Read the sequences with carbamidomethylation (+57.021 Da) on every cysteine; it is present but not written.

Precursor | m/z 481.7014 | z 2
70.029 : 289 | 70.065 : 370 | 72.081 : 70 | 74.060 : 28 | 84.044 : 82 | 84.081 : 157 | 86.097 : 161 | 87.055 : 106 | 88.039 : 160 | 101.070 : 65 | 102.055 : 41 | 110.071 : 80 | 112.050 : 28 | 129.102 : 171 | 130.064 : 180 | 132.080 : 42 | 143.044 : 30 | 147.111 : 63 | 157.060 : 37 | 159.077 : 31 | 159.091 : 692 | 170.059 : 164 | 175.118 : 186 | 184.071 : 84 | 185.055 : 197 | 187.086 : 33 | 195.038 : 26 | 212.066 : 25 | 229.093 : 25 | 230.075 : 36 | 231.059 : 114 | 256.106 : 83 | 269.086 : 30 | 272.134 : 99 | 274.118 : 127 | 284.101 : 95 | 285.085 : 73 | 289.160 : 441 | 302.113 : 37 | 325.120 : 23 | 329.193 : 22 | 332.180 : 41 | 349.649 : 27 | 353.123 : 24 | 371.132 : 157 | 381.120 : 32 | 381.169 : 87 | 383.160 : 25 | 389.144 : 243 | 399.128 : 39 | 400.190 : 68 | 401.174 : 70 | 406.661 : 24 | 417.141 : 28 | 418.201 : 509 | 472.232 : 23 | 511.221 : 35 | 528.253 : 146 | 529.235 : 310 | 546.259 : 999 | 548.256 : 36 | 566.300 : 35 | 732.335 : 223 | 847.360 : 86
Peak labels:
175.118: y1 +R
289.160: y2 +N
418.201: y3 +E
546.259: y4 +Q
732.335: y5 +W
847.360: y6 +N[Deamidated]
231.059: b2 +N[Deamidated]N[Deamidated]
417.141: b3 +W
272.134: y2-NH3
400.190: y3-H2O
401.174: y3-NH3
528.253: y4-H2O
529.235: y4-NH3
399.128: b3-H2O
88.039: a1
389.144: a3
274.118: internal N[Deamidated]W-CO
302.113: internal N[Deamidated]W
84.044: imm(E-H2O)
87.055: imm(N)
101.070: imm(Q)
102.055: imm(E)
159.091: imm(W)
Match: N[Deamidated]N[Deamidated]WQENR
Confidence in the match: 0.99
Modifications: deamidation on N1 and deamidation on N2; Formula: C39H55N13O16; Share of listed intensity explained: 60%; Stretches of unproven order: none

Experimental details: The origin of the sample is Xenopus tropicalis. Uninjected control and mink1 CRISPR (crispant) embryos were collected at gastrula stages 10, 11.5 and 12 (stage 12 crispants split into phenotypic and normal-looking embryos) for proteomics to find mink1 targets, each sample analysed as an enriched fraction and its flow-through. Sample details: material: whole embryo lysate, soluble fraction; genotype: wild type; treatment: uninjected control; time: stage 12. MS used: LTQ Orbitrap Elite.